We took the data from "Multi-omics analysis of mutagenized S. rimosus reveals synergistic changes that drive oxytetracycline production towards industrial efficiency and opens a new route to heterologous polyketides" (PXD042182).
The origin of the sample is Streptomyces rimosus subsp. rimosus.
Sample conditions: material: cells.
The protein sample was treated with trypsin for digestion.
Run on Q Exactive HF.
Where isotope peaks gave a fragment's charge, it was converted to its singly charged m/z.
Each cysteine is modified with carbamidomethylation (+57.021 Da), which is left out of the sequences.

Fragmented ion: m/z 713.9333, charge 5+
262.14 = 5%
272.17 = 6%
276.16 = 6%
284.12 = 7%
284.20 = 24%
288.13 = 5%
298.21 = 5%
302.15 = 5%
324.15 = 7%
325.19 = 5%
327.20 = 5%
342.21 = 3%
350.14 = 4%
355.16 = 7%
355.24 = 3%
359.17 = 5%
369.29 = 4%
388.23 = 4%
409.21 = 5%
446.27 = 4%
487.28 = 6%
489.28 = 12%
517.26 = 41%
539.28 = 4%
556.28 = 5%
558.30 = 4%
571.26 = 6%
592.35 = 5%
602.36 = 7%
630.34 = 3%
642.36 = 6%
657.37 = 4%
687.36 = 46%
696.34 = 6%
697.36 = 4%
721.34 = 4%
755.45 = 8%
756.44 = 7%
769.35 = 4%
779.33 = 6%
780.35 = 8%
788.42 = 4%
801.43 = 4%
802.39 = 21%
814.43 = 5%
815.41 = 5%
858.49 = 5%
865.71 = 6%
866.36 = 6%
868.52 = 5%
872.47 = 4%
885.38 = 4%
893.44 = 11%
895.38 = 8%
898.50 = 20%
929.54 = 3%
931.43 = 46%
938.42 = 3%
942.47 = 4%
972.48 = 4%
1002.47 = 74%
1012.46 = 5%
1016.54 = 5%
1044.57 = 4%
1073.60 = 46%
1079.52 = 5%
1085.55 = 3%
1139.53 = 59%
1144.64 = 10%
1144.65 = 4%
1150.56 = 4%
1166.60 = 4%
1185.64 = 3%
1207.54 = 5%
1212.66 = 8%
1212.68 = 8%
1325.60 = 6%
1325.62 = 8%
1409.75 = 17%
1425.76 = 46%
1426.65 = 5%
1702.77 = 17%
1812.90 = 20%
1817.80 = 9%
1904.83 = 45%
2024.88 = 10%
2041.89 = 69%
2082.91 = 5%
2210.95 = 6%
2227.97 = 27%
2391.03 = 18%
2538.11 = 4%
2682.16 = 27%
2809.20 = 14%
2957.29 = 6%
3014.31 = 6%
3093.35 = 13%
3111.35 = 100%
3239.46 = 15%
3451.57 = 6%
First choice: INVKPGFGASGFYWHSDFETWHAEDGLPNMR, 99%
Elemental formula: C164H225N43O46S
Calculated mass: 3564.6310 Da
Error: -0.2 ppm
Bond coverage: 23 of 30
Observed mass: 3564.630 Da
Peak labels: 288.13 -> internal TW, 302.15 -> internal PGF, 324.15 -> internal WH, 325.19 -> internal LPN, 327.20 -> b3, 350.14 -> internal SDF, 359.17 -> internal PGFG, 517.26 -> y4, 592.35 -> b6-17, 630.34 -> y5, 687.36 -> y6, 756.44 -> b7, 769.35 -> y13-18^2+, 802.39 -> y7, 865.71 -> y21^3+, 931.43 -> y8, 1002.47 -> y9, 1139.53 -> y10, 1325.60 -> y11, 1426.65 -> y12, 1702.77 -> y14, 1817.80 -> y15, 1904.83 -> y16, 2024.88 -> y17-17, 2041.89 -> y17, 2210.95 -> y18-17, 2227.97 -> y18, 2391.03 -> y19, 2538.11 -> y20, 2682.16 -> y22, 2957.29 -> y25, 3014.31 -> y26, 3093.35 -> y27-18, 3111.35 -> y27, 3239.46 -> y28